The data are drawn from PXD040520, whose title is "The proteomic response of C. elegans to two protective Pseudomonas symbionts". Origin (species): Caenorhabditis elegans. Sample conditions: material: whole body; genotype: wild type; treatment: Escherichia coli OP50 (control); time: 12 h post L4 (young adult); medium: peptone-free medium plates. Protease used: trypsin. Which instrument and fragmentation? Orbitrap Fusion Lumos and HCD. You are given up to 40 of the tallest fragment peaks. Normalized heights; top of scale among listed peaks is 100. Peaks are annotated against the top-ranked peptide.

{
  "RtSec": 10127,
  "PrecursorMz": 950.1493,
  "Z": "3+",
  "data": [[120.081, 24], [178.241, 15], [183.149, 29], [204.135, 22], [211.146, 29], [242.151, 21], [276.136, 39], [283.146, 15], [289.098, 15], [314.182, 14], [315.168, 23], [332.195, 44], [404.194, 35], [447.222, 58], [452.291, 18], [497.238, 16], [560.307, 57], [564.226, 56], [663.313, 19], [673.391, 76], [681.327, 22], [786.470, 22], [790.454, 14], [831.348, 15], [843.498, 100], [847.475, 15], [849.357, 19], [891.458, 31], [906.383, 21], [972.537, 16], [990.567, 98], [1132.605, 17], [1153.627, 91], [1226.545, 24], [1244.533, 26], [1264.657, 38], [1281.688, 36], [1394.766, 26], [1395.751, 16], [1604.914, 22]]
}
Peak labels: y2 at 204.135, y3 at 332.195, y4 at 447.222, y5 at 560.307, y6 at 673.391, y7 at 786.470, y8 at 843.498, y9 at 990.567, y10 at 1153.627, y11 at 1281.688, y12 at 1394.766, y14 at 1604.914, b2 at 276.136, b3 at 404.194, b4 at 564.226, b7 at 849.357, b8 at 906.383, b12 at 1244.533, y3-H2O at 314.182, y3-NH3 at 315.168, y11-NH3 at 1264.657, b7-H2O at 831.348, int. PL-CO at 183.149, int. PL at 211.146, int. LQ at 242.151, int. QC[+57.0215] at 289.098, int. PLLQ at 452.291, int. PSTGPG at 497.238, imm(F) at 120.081
Proposed peptides:
  FQQC[+57.0215]PSTGPGPSPLLQYFGILLDQGK | 99%
Molecular formula: C130H198N32O38S; Mass error: -0.2 ppm; Matched intensity: 84%; Cleavages seen: 17 of 25; Protein match: Probable clathrin heavy chain 1 (chc-1, P34574); Organism: Caenorhabditis elegans; Observed mass: 2847.426 Da